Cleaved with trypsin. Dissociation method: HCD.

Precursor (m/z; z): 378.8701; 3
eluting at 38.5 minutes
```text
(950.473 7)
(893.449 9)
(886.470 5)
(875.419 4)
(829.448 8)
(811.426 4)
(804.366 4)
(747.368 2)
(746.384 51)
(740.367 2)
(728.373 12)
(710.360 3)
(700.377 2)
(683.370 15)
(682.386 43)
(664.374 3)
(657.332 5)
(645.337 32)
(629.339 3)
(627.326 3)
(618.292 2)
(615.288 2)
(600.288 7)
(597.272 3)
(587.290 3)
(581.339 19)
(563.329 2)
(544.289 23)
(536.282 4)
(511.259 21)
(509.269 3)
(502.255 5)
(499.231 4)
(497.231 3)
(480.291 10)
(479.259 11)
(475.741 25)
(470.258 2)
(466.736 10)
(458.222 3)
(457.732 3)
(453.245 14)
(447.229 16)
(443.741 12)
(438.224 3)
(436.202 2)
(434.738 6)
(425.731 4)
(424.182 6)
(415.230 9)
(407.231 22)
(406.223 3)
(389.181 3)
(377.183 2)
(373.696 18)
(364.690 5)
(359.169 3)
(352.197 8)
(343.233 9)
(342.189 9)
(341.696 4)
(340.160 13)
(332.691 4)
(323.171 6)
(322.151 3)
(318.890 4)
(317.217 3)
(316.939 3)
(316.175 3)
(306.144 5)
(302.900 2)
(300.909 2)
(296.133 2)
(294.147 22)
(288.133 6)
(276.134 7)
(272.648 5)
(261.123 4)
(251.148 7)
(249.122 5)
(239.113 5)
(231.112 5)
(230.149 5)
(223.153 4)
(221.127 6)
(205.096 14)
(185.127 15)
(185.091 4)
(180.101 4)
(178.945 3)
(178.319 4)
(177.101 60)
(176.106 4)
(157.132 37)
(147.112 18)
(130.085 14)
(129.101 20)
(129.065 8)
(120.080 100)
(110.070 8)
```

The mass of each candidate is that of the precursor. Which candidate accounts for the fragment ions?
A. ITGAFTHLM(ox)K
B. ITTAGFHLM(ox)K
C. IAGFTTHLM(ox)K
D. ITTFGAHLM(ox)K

Choice C, IAGFTTHLM(ox)K. Matched ions (b and y): 10 for A, 8 for B, 17 for C and 8 for D.

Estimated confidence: 99%
Fragment matches: 120.080 [imm. F]; 177.101 [GF-CO internal]; 746.384 [y6]; 682.386 [y6-CH4SO]; 157.132 [a2]; 645.337 [y5]; 475.741 [y8^2+]; 544.289 [y4]; 407.231 [y3]; 294.147 [y2]; 511.259 [y9^2+]; 129.101 [y1-H2O]; 581.339 [y5-CH4SO]; 373.696 [y6^2+]; 147.112 [y1]; 447.229 [y7^2+]; 185.127 [b2]; 453.245 [TTHL internal]; 205.096 [GF internal]; 130.085 [y1-NH3]; 340.160 [TTH internal]; 443.741 [y8-CH4SO^2+]; 728.373 [b7]; 479.259 [y9-CH4SO^2+]; 466.736 [y8-H2O^2+]; 480.291 [y4-CH4SO]; 343.233 [y3-CH4SO]; 415.230 [y7-CH4SO^2+]; 893.449 [y7]; 352.197 [THL internal]; 110.070 [imm. H]; 829.448 [y7-CH4SO]; 129.065 [AG internal]; 251.148 [HL internal]; 276.134 [AGF internal]; 950.473 [y8]; 288.133 [GFT-H2O internal]; 323.171 [y5^2+]; 221.127 [FT-CO internal]; 886.470 [y8-CH4SO]; 230.149 [y2-CH4SO]; 364.690 [b7^2+]; 249.122 [FT internal]; 231.112 [FT-H2O internal]; 306.144 [GFT internal]; 502.255 [y9-H2O^2+]; 272.648 [y4^2+]; 239.113 [TH internal]; 499.231 [THLM(ox) internal]; 223.153 [HL-CO internal]; 341.696 [y6-CH4SO^2+]; 261.123 [LM(ox) internal]; 322.151 [TTH-H2O internal]; 438.224 [y7-H2O^2+]; 627.326 [y5-H2O]; 710.360 [b7-H2O]; 377.183 [AGFT internal]; 700.377 [a7]